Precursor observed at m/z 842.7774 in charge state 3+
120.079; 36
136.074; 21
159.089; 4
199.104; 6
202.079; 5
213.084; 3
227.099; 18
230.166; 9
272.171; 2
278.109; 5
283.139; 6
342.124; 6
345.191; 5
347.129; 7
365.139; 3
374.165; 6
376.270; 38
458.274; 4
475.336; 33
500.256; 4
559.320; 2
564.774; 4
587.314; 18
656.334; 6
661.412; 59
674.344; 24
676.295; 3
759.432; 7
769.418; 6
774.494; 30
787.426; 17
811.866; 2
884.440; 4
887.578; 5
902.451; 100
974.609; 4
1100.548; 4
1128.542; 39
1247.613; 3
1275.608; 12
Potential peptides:
1. [+229.1629]-DLESIDPEFYNSLIWVK[+229.1629], probability 99%
Modified residues: a TMT 6/10/11-plex tag on the N-terminus and a TMT 6/10/11-plex tag on K17; Elemental formula: C113[13C]8H182N22[15N]2O34; Theoretical neutral mass: 2525.3459 Da; Error: -14.1 ppm; Protein's organism: Mus musculus; Precursor neutral mass: 2525.310 Da; Residues the ladder does not order: P7-E8, Y10-N11
Peaks accounted for:
imm F: 120.079
imm Y: 136.074
imm W: 159.089
int PE-CO: 199.104
int NS: 202.079
int DP: 213.084
int PE: 227.099
whole tag: 230.166
int YN: 278.109
int DPE: 342.124
b1: 345.191
int YNS-H2O: 347.129
int YNS: 365.139
int PEF: 374.165
y1: 376.270
b2: 458.274
y2: 475.336
a3: 559.320
b3: 587.314
b4-H2O: 656.334
y3: 661.412
b4: 674.344
a5: 759.432
b5-H2O: 769.418
y4: 774.494
b5: 787.426
b6-H2O: 884.440
y5: 887.578
b6: 902.451
y6: 974.609
a8: 1100.548
b8: 1128.542
a9: 1247.613
b9: 1275.608

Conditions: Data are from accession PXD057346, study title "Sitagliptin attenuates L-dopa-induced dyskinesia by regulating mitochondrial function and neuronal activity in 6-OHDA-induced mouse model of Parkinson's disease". This one is from Mus musculus. The sample: run type: fraction series; material: striatum; mixed conditions: vehicle + L-dopa and sitagliptin + L-dopa; fraction: fraction 07. The digestion used trypsin. Instrument = Orbitrap Exploris 240; fragmentation = HCD.